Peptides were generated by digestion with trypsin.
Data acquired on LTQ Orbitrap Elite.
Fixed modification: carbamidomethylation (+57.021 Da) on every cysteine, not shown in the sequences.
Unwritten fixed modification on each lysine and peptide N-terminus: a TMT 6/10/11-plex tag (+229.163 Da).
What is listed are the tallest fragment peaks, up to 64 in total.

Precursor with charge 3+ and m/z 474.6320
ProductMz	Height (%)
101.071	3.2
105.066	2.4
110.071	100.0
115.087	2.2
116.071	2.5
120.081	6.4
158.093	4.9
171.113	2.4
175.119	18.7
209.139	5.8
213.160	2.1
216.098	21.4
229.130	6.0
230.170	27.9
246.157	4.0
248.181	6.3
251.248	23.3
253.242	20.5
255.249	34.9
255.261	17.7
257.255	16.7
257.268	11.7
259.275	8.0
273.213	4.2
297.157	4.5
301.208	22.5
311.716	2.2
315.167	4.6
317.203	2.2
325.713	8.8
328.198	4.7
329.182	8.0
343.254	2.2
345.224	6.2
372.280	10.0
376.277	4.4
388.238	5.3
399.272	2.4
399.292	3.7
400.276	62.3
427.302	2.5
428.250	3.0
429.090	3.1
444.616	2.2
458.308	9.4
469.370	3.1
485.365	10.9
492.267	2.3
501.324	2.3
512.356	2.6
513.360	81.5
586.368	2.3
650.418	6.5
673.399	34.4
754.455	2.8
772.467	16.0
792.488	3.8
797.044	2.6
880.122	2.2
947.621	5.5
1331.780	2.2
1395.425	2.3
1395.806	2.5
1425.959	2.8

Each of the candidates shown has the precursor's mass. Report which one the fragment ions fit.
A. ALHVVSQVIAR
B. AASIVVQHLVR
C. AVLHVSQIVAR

Candidate C, AVLHVSQIVAR. Series b and y, matched ions: 9 for A, 2 for B and 12 for C.

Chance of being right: 99%
Peak annotations: y1+ 175.119, y2+ 246.157, y3+ 345.224, y4+ 458.308, y5+ 586.368, y6+ 673.399, y7+ 772.467, b1+ 301.208, b2+ 400.276, b3+ 513.360, b4+ 650.418, b4++ 325.713, y1-NH3+ 158.093, y2-NH3+ 229.130, y3-NH3+ 328.198, y7-H2O+ 754.455, a1+ 273.213, a2+ 372.280, a3+ 485.365, internal VA 171.113, internal VL 213.160, internal SQ 216.098, internal VSQ-H2O 297.157, internal VSQ 315.167, internal SQI 329.182, internal VSQI 428.250, imm(Q) 101.071, imm(H) 110.071, cleaved tag 230.170